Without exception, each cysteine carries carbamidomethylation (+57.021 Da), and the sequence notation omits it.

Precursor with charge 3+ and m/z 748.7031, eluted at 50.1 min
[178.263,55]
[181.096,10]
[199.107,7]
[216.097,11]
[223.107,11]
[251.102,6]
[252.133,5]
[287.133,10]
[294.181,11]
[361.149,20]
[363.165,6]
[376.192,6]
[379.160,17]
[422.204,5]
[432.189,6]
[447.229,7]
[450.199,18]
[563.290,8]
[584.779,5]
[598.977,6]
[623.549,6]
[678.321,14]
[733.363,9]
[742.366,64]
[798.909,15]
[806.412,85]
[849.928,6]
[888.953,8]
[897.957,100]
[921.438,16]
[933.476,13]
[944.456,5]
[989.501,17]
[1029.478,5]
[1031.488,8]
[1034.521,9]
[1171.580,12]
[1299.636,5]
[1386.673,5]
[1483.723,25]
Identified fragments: 181.096 (int PT-H2O) | 199.107 (int PT) | 216.097 (int SQ) | 223.107 (a(2)) | 251.102 (b(2)) | 287.133 (int SQA) | 361.149 (b(3)-H2O) | 376.192 (y(4)) | 379.160 (b(3)) | 422.204 (a(4)) | 432.189 (b(4)-H2O) | 447.229 (y(5)) | 450.199 (b(4)) | 563.290 (int PSGAHL) | 733.363 (y(15)-H2O++) | 742.366 (y(15)++) | 798.909 (y(16)++) | 806.412 (y(8)) | 888.953 (y(18)-H2O++) | 897.957 (y(18)++) | 921.438 (y(9)) | 933.476 (y(19)++) | 1034.521 (y(10)) | 1171.580 (y(11)) | 1299.636 (y(13)) | 1386.673 (y(14)) | 1483.723 (y(15))
Leading candidate: YSQAPTLPSGAHLDPYVAGSGR
Conf.: 99%
Alternative assignments: nothing close
Mods: none; Molecular formula: C99H150N28O32; Theoretical neutral mass: 2243.0971 Da; Error: -4.3 ppm; Intensity explained: 78%; Bonds covered: 13 of 21; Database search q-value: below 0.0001; Order taken from the database: Y1-S2, P5-T6, G10-A11, P15-V17, G19-R22

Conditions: The proteins were cleaved with trypsin. Fragmentation by HCD; spectra measured on Orbitrap Fusion Lumos.